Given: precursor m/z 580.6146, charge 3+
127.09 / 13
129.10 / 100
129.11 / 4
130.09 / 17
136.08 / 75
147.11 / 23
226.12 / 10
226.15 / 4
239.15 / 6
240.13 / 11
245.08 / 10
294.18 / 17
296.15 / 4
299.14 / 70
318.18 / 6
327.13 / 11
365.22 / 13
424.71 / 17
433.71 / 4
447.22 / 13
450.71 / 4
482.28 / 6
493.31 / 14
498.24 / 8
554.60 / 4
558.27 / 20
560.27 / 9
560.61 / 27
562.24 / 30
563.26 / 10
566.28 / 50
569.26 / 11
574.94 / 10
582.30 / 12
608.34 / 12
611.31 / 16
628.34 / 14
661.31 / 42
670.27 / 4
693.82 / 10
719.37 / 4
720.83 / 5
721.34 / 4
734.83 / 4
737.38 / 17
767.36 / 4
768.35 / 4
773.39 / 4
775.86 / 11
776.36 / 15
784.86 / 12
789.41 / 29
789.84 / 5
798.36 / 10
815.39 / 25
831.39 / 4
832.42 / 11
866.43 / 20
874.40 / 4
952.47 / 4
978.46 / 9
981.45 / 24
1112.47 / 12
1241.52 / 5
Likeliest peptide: (+43.01)-KQAKEMDEEDKAFK (99%)
PTMs: carbamylation on the N-terminus; Elemental formula: C73H118N20O27S; Calculated mass: 1738.8196 Da; Precursor mass error: +1.4 ppm; Residues the ladder does not order: A3-K4
Matched peaks: y1-H2O = 129.10, y8 = 981.45, y1 = 147.11, y7 = 866.43, y1-NH3 = 130.09, y6 = 737.38, y2 = 294.18, y7-H2O^2 = 424.71, b5-NH3 = 611.31, y13-NH3^2 = 776.36, y4 = 493.31, b5 = 628.34, y3 = 365.22, y9 = 1112.47, y13^2 = 784.86, y5 = 608.34, y13-H2O^2 = 775.86, parent-NH3^3 = 574.94, b4-NH3 = 482.28, y10 = 1241.52, y12^2 = 720.83, y7^2 = 433.71, b7 = 874.40, y6-H2O = 719.37

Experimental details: The analysed material came from Homo sapiens. The sample: strain: LoVo. The protease used was trypsin. Fragmentation type: HCD.